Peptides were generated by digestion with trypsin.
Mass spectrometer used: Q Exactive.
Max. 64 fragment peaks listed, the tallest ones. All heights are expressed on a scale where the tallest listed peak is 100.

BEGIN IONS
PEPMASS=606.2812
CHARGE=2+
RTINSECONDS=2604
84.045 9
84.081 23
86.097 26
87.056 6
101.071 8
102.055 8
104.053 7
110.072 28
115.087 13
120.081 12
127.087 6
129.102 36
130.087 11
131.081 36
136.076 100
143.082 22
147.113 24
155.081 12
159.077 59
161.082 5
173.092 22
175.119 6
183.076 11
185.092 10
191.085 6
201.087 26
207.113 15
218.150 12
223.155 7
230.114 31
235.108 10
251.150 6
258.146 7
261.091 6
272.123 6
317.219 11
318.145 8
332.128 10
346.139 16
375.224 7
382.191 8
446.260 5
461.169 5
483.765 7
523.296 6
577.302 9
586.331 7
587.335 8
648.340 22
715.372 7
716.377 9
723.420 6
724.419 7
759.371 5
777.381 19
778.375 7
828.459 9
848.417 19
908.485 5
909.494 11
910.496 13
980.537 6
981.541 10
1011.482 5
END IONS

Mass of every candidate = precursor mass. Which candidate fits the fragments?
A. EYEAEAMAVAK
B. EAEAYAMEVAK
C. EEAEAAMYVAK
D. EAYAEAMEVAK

It is D, EAYAEAMEVAK. Matching b and y ions: 3 for A, 8 for B, 3 for C and 10 for D.

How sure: 90%
Fragment ions: 147.113 (y1); 218.150 (y2); 317.219 (y3); 446.260 (y4); 577.302 (y5); 648.340 (y6); 777.381 (y7); 848.417 (y8); 1011.482 (y9); 201.087 (b2); 129.102 (y1-H2O); 130.087 (y1-NH3); 759.371 (y7-H2O); 183.076 (b2-H2O); 346.139 (b3-H2O); 102.055 (a1); 173.092 (a2); 272.123 (int. AEA); 332.128 (int. EAM); 461.169 (int. EAME); 84.045 (E-H2O immonium); 84.081 (K-NH3 immonium); 104.053 (M immonium); 136.076 (Y immonium)